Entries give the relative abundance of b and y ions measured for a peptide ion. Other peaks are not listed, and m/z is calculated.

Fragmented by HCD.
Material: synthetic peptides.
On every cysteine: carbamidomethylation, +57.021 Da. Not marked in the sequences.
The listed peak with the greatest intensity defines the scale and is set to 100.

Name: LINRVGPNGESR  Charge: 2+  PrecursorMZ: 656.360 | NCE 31
175.12 63 y_1
227.18 11 b_2
262.15 100 y_2
341.22 6 b_3
497.32 17 b_4
543.28 10 y_10^2
569.30 6 b_11^2
596.39 9 b_5
599.82 9 y_11^2
653.41 10 b_6
659.31 15 y_6
716.33 41 y_7
815.40 31 y_8
1050.57 73 b_10
1137.60 24 b_11

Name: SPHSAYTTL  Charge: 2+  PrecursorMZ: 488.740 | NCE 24
132.10 100 y_1
185.09 5 b_2
233.15 98 y_2
322.15 14 b_6^2
322.15 14 b_3
334.20 8 y_3
372.67 4 b_7^2
423.19 18 b_8^2
643.28 43 b_6
744.33 70 b_7
845.38 68 b_8

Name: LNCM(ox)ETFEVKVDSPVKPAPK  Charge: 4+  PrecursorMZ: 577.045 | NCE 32
147.11 22 y_1
206.63 5 y_4^2
228.13 37 b_2
244.17 56 y_2
315.20 5 y_3
368.74 22 y_7^2
388.16 8 b_3
389.24 7 y_11^3
412.26 100 y_4
422.26 8 y_12^3
469.77 9 y_9^2
514.30 12 y_14^3
519.30 21 y_10^2
540.35 21 y_5
547.98 12 y_15^3
583.35 37 y_11^2
590.99 6 y_16^3
632.88 27 y_12^2
639.42 9 y_6
640.00 14 y_17^3
688.00 17 b_18^3
693.35 38 y_18^3
697.41 20 y_13^2
720.36 8 b_19^3
731.36 18 y_19^3
736.47 29 y_7
770.94 29 y_14^2
821.46 31 y_15^2
823.50 20 y_8
885.99 38 y_16^2
938.53 30 y_9
959.50 13 y_17^2
1037.60 22 y_10
1165.69 5 y_11

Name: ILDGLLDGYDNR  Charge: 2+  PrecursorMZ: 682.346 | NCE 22
175.12 3 y_1
227.18 52 b_2
289.16 18 y_2
342.20 23 b_3
399.22 47 b_4
404.19 13 y_3
426.70 1 y_7^2
483.24 1 y_8^2
511.75 1 y_9^2
512.31 52 b_5
567.25 8 y_4
569.26 15 y_10^2
624.27 49 y_5
625.39 27 b_6
625.80 20 y_11^2
739.30 87 y_6
740.42 17 b_7
797.44 2 b_8
852.38 100 y_7
960.50 4 b_9
965.47 10 y_8
1022.49 26 y_9
1075.53 6 b_10
1137.52 94 y_10
1189.57 1 b_11
1250.60 7 y_11

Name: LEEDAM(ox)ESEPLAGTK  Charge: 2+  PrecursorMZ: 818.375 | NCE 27
147.11 8 y_1
243.13 73 b_2
248.16 8 y_2
305.18 47 y_3
358.20 1 y_7^2
372.18 18 b_3
376.22 31 y_4
487.20 18 b_4
489.30 3 y_5
539.76 8 y_10^2
558.24 17 b_5
575.28 9 y_11^2
586.36 100 y_6
632.79 2 y_12^2
697.31 17 y_13^2
705.28 12 b_6
715.40 24 y_7
761.83 9 y_14^2
802.43 64 y_8
834.32 12 b_7
921.35 6 b_8
931.47 64 y_9
1050.39 12 b_9
1078.51 49 y_10
1147.45 1 b_10
1149.55 28 y_11
1260.53 3 b_11
1264.57 32 y_12
1331.57 4 b_12
1388.59 1 b_13
1393.62 25 y_13
1489.64 1 b_14
1522.66 1 y_14

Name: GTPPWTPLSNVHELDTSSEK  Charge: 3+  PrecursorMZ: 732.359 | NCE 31
147.11 22 y_1
159.08 6 b_2
450.22 12 y_4
523.24 54 y_9^2
551.27 34 y_5
629.80 52 y_11^2
666.29 16 y_6
778.38 100 y_14^2
779.38 87 y_7
828.91 68 y_15^2
908.42 61 y_8
921.95 29 y_16^2
970.47 34 y_17^2
1045.48 49 y_9
1555.76 21 y_14

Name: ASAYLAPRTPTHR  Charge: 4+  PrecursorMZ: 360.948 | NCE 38
159.08 25 b_2
175.12 100 y_1
207.12 54 y_3^2
230.11 1 b_3
255.64 1 y_4^2
306.17 1 y_5^2
312.18 12 y_2
384.22 3 y_6^2
413.23 5 y_3
415.73 4 b_8^2
432.74 39 y_7^2
466.25 1 b_9^2
468.26 53 y_8^2
510.28 32 y_4
524.80 55 y_9^2
606.34 20 y_10^2
611.33 23 y_5
641.85 1 y_11^2
830.45 4 b_8
864.48 1 y_7

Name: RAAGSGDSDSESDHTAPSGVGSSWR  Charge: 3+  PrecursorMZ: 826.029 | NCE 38
175.12 18 y_1
356.20 3 b_4
361.20 4 y_2
443.24 3 b_5
448.23 3 y_3
466.73 3 y_9^2
500.26 3 b_6
592.28 9 y_5
615.28 38 b_7
686.77 13 b_14^2
691.35 3 y_6
702.32 5 b_8
737.30 6 b_15^2
748.37 7 y_7
772.81 3 b_16^2
817.34 40 b_9
835.41 14 y_8
904.38 9 b_10
932.46 100 y_9
1003.50 41 y_10
1033.42 14 b_11
1104.54 30 y_11
1120.45 5 b_12
1235.48 69 b_13
1241.60 3 y_12

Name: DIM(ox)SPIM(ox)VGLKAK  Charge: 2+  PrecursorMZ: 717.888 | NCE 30
147.11 29 y_1
218.15 22 y_2
229.12 55 b_2
346.24 7 y_3
376.15 56 b_3
463.19 9 b_4
486.80 27 y_9^2
516.35 32 y_5
530.32 6 y_10^2
603.83 76 y_11^2
615.42 18 y_6
660.37 5 y_12^2
762.45 19 y_7
875.54 8 y_8
919.43 59 b_8
972.59 100 y_9
1059.62 78 y_10
1206.66 23 y_11

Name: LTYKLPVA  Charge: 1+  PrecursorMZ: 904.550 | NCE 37
215.14 38 b_2
286.18 43 y_3
399.26 11 y_4
506.30 39 b_4
619.38 100 b_5

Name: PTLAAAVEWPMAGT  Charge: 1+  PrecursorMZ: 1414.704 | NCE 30
199.11 12 b_2
312.19 18 b_3
383.23 49 b_4
454.27 44 b_5
476.22 53 y_5
525.30 100 b_6
624.37 47 b_7
662.30 34 y_6
753.41 65 b_8
939.49 34 b_9
1036.55 13 b_10

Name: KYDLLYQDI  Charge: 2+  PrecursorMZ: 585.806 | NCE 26
132.10 44 y_1
247.13 85 y_2
292.17 5 b_2
317.18 1 b_5^2
375.19 24 y_3
398.72 6 b_6^2
462.74 2 b_7^2
520.28 27 b_4
538.25 20 y_4
633.36 100 b_5
651.33 4 y_5
764.42 1 y_6
796.42 56 b_6
879.45 1 y_7
924.48 44 b_7
1039.51 52 b_8